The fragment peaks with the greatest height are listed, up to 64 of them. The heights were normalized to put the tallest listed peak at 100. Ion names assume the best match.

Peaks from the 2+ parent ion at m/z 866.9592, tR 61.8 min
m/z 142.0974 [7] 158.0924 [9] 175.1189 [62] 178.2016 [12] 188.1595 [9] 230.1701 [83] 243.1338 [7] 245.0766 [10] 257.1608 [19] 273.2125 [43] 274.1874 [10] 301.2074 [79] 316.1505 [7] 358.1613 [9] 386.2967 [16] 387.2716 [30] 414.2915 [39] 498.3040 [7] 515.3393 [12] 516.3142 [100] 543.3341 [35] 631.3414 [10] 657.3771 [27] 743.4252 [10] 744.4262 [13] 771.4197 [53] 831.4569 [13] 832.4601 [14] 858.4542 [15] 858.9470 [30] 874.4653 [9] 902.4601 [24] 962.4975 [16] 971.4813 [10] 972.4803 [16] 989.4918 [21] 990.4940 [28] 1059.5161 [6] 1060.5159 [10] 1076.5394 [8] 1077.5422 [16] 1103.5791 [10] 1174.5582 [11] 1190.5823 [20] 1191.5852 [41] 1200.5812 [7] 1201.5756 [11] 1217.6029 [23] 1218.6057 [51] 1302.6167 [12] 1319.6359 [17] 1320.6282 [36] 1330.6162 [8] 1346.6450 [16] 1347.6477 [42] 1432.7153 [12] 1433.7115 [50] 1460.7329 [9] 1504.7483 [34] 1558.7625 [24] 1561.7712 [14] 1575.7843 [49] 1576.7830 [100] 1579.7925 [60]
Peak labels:
175.1189: y1 +R
274.1874: y2 +V
387.2716: y3 +I
516.3142: y4 +E
631.3414: y5 +D
744.4262: y6 +L
831.4569: y7 +S
962.4975: y8 +M
1076.5394: y9 +N
1190.5823: y10 +N
1319.6359: y11 +E
1432.7153: y12 +L
301.2074: b1 +[TMT6plex]-A
414.2915: b2 +L
543.3341: b3 +E
657.3771: b4 +N
771.4197: b5 +N
902.4601: b6 +M
989.4918: b7 +S
1217.6029: b9 +LD
1346.6450: b10 +E
158.0924: y1-17
257.1608: y2-17
498.3040: y4-18
1059.5161: y9-17
971.4813: b7-18
1200.5812: b9-17
273.2125: a1
386.2967: a2
515.3393: a3
743.4252: a5
874.4653: a6
243.1338: LE internal
245.0766: DE internal
316.1505: SLD internal
358.1613: LDE internal
230.1701: tag ion
832.4601: y7 13C
Possible sequences:
- [TMT6plex]-ALENNMSLDEIVR | 99%
Mods: a TMT 6/10/11-plex tag on the N-terminus
Elemental formula: C70[13C]4H126N19[15N]O25S
Monoisotopic mass: 1731.9028 Da
Precursor error: +0.6 ppm
Explained intensity: 56%
Bonds covered: 12 of 12
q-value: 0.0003
Protein match: Carbamoyl-phosphate synthase [ammonia], mitochondrial (Cps1, Q8C196)
Protein positions: 857-869
Species: Mus musculus
Measured neutral mass: 1731.904 Da
Residues whose order the peaks leave open: none

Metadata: The biological source of the sample is Mus musculus. Sample conditions: run type: fraction series; material: liver; genotype: Hlcs floxed; time: 24 h fasted; tmt mix: eGFP-injected control and iCre-injected Hlcs liver knockout; fraction: 15. Enzyme: trypsin. Spectra from Orbitrap Fusion Lumos, fragmentation method HCD.